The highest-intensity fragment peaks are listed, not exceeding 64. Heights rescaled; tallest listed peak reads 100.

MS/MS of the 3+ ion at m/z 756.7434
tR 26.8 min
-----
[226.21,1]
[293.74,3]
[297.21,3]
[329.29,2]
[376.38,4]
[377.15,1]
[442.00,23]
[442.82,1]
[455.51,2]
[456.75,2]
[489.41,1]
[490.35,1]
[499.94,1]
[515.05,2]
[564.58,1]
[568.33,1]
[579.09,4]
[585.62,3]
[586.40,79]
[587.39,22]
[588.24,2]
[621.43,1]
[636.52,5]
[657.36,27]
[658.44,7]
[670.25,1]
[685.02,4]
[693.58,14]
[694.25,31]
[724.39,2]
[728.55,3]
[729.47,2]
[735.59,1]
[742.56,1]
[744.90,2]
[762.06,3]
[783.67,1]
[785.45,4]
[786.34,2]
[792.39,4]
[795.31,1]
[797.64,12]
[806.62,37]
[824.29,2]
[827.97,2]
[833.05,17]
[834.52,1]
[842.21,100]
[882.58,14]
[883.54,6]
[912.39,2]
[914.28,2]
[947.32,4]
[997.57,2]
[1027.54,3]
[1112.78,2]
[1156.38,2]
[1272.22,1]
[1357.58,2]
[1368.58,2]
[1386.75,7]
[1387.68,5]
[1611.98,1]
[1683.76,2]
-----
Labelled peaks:
| m/z | ion |
|---|---|
| 293.74 | y_3++ |
| 376.38 | y_1 |
| 442.00 | y_7++ |
| 455.51 | b_2 |
| 579.09 | b_8++ |
| 586.40 | y_3 |
| 587.39 | y_3 M+1 |
| 636.52 | b_9++ |
| 657.36 | y_4 |
| 658.44 | y_4 M+1 |
| 685.02 | b_10-H2O++ |
| 694.25 | b_10++ |
| 728.55 | y_5 |
| 762.06 | b_12-H2O++ |
| 785.45 | y_6 |
| 786.34 | y_6 M+1 |
| 797.64 | b_13-H2O++ |
| 806.62 | b_13++ |
| 833.05 | b_14-H2O++ |
| 842.21 | b_14++ |
| 882.58 | y_7 |
| 883.54 | y_7 M+1 |
| 997.57 | y_8 |
| 1027.54 | b_7 |
| 1112.78 | y_9 |
| 1386.75 | b_10 |
| 1387.68 | b_10 M+1 |
Suggested sequence: K[+229.1629]PDQTLDEDDPGAAPLK[+229.1629]
Est. probability: 90%
Other possibilities: [+229.1629]-KPDQTLDEDDPGAAPLK[+229.1629] - 5%
Formula: C93[13C]8H164N22[15N]2O34
Bond coverage: 10 of 16
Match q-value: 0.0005
Protein match: Basigin (Bsg, P18572)
Protein positions: 354-370
Observed mass: 2267.208 Da
Stretches of unproven order: K1-P2, D3-D7, P15-L16

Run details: Species in the dataset: Homo sapiens and Mus musculus. Sample conditions: material: sorted blood reticulocytes; method: TMT multiplexed, SPS-MS3 with FAIMS; fraction: BPRP fraction 05. Digestion enzyme: trypsin. Fragmented by CID. MS2 resolution: low (0.5 m/z tolerance).